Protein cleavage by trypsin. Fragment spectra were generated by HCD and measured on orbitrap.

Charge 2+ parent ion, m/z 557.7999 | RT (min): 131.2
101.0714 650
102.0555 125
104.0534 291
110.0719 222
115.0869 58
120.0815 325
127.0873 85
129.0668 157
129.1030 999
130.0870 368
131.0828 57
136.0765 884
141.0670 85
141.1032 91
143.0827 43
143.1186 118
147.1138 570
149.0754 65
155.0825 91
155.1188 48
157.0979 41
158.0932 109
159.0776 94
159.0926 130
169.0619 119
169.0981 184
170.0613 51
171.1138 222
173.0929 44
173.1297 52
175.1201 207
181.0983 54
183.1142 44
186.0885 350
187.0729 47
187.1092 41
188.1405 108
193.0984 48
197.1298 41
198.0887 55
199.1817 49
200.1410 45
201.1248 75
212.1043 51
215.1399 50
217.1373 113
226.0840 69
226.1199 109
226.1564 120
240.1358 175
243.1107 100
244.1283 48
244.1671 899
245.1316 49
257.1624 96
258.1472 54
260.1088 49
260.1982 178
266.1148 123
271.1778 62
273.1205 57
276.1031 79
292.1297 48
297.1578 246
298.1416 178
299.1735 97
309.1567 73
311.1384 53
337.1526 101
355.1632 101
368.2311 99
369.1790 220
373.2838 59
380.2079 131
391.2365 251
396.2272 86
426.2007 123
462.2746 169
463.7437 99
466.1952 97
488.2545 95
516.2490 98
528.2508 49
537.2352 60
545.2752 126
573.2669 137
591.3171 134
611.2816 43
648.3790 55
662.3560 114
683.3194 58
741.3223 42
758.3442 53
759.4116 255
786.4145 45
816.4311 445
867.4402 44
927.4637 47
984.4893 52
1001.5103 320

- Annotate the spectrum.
  immonium Q	101.07
immonium E	102.06
immonium F	120.08
y1-18	129.10
y1-17	130.09
a2	143.12
y1	147.11
b2	171.11
int. GPA	226.12
y2-18	226.16
int. GQG	243.11
y2	244.17
a3	271.18
int. PAE	298.14
b3	299.17
int. GPAE	355.16
int. PAEA	369.18
y7^2	380.21
y3	391.24
y4	462.27
y9-18^2	463.74
int. PAEAF	516.25
y5	591.32
y6	662.36
y7	759.41
y8	816.43
y9-17	927.46
y10-17	984.49
y10	1001.51

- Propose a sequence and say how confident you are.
  IGQGPAEAFPK 99%

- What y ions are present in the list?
  y1, y2, y3, y4, y5, y6, y7, y8 and y10.

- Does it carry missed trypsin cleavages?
  There are none.

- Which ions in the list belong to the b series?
  b2 and b3.

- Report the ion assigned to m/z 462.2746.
  At m/z 462.2746 the ion is y4, which denotes the last 4 residues (AFPK), charge 1+.